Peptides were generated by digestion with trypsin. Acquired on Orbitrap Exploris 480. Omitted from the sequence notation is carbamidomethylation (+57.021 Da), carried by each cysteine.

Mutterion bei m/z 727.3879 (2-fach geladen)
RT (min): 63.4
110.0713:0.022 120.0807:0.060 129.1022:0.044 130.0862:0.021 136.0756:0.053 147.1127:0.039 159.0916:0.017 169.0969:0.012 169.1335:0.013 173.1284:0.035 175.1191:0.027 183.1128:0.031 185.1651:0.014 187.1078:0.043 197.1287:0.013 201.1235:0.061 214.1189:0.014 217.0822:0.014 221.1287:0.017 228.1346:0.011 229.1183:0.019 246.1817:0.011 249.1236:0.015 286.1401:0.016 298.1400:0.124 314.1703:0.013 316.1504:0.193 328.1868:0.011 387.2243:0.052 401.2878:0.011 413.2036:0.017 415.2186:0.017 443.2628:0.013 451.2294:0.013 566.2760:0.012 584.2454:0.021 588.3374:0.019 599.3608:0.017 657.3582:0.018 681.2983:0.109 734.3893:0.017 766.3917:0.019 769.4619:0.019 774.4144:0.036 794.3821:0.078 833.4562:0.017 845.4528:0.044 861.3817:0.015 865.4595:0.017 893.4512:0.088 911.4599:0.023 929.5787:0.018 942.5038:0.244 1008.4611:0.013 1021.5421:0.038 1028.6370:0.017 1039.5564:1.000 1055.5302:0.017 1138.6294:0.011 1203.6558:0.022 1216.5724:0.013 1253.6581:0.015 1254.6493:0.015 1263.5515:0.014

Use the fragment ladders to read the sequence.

The precursor, m/z 727.3879 with charge state 2+, has neutral mass 1452.761 Da.

y series, C-terminal residue first, counted from water plus a proton (19.018):
y1 147.1127: +128.0949 = K
y2 246.1817: +99.0690 = V
y? 588.3374: +342.1557 = residues left unassigned
y? 774.4144: +186.0770 = W
y? 845.4528: +71.0384 = A
y? 942.5038: +97.0510 = P
y? 1039.5564: +97.0526 = P
y? 1138.6294: +99.0730 = V
y? 1253.6581: +115.0287 = D
Mass difference, last y ion to MH+: 200.11 = a gap that fits L/I + S, or T + V (order open)

b series, read from the N-terminus, starting from a proton (1.007):
b2 201.1235: +200.1162 = a gap that fits L/I + S, or T + V (order open)
b3 316.1504: +115.0269 = D
b4 415.2186: +99.0682 = V

Combined: <gap 200.1162>DVPPAW<gap 342.1557>VK. These steps give only the mass of each gap.

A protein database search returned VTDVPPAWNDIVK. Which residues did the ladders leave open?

200.1162 = VT (calculated 200.116)
342.1557 = NDI (calculated 342.154)
Peptide mass: 1452.761 Da (calculated).

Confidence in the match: almost certain, 99%
Annotation:
  147.1127 y1+
  246.1817 y2+
  588.3374 y5+
  774.4144 y6+
  845.4528 y7+
  942.5038 y8+
  1039.5564 y9+
  1138.6294 y10+
  1253.6581 y11+
  201.1235 b2+
  316.1504 b3+
  415.2186 b4+
  129.1022 y1-H2O+
  130.0862 y1-NH3+
  1021.5421 y9-H2O+
  183.1128 b2-H2O+
  298.1400 b3-H2O+
  173.1284 a2+
  387.2243 a4+
  169.0969 PA internal
  169.1335 VP-CO internal
  197.1287 VP internal
  217.0822 TD internal
  229.1183 DI internal
  328.1868 DIV internal
  413.2036 TDVP internal
  566.2760 PPAWN internal
  584.2454 PAWND internal
  681.2983 PPAWND internal
  159.0916 immonium W